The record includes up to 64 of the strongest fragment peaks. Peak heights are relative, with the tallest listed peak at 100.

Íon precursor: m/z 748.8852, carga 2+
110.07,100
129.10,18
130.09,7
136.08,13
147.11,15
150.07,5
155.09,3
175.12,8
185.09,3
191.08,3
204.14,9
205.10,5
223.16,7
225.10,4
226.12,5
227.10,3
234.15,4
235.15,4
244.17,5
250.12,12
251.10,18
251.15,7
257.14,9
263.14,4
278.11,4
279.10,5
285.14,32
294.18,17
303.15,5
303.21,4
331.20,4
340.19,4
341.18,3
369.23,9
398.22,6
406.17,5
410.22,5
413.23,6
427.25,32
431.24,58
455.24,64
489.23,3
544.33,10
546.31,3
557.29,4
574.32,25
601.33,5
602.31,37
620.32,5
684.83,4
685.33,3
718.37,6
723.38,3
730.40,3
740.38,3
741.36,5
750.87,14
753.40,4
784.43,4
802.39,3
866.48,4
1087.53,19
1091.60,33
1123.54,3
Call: NYQPQLQQQPPR
Probability: 90%
Modifications: none; Molecular formula: C65H101N21O20; Calculated mass: 1495.7532 Da; Precursor error: +1.8 ppm; Precursor neutral mass: 1495.756 Da; Order taken from the database: N1-Y2, P4-Q5
Fragment ions: y1 +R = 175.12, y3 +PP = 369.23, y6 +QQQ = 753.40, y7 +L = 866.48, y9 +PQ = 1091.60, y9^2+ = 546.31, b2 +NY = 278.11, b3 +Q = 406.17, a2 = 250.12, precursor-NH3^2+ = 740.38, Imm-Y = 136.08

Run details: Cleavage enzyme: trypsin. Tandem mass spectra were obtained by HCD.